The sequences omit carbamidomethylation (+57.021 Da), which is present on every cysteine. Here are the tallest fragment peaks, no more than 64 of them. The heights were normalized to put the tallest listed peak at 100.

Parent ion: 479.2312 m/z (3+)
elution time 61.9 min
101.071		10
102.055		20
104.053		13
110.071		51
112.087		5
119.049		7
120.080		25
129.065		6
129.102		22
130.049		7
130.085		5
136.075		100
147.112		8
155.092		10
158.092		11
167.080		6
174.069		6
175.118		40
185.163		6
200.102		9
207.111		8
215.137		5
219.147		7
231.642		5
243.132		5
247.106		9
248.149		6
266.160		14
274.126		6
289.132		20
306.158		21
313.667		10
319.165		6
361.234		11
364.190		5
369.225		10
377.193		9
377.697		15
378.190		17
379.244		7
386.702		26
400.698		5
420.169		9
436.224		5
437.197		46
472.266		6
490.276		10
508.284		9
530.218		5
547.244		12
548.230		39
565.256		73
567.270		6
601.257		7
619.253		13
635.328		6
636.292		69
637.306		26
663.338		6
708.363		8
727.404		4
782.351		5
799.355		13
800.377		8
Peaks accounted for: {"imm. Q": 101.071, "imm. E": 102.055, "imm. M": 104.053, "imm. H": 110.071, "imm. R-NH3": 112.087, "imm. Y": 136.075, "y1-NH3": 158.092, "y1": 175.118, "internal AQ": 200.102, "internal LE-CO": 215.137, "internal LE": 243.132, "b2-H2O": 248.149, "b2": 266.160, "y2-NH3": 289.132, "y2": 306.158, "b5^2": 319.165, "b3-H2O": 361.234, "b3": 379.244, "b6^2": 400.698, "y3-NH3": 420.169, "y3": 437.197, "b4-H2O": 490.276, "b4": 508.284, "y4-H2O": 547.244, "y4-NH3": 548.230, "y4": 565.256, "y5": 636.292, "y6": 799.355}
Shortlist:
1) HKLEEYAQMMR (confidence 0.99)
Mods: none | Mass error: -2.1 ppm | Share of listed intensity explained: 65% | Bond coverage: 9 of 10 | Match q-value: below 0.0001 | Protein match: UspA domain-containing protein (MEDL_14608, A0A8S3QYF4) | Residues: 82-92

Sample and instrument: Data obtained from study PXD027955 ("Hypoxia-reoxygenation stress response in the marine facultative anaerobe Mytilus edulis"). In terms of species, the sample is from Mytilus edulis. Experimental condition: material: digestive gland mitochondria; extract: phosphoprotein enrichment; treatment: hypoxia-reoxygenation (10 min anoxia, 15 min reoxygenation). Cleaved with trypsin. The peptides were measured on Q Exactive.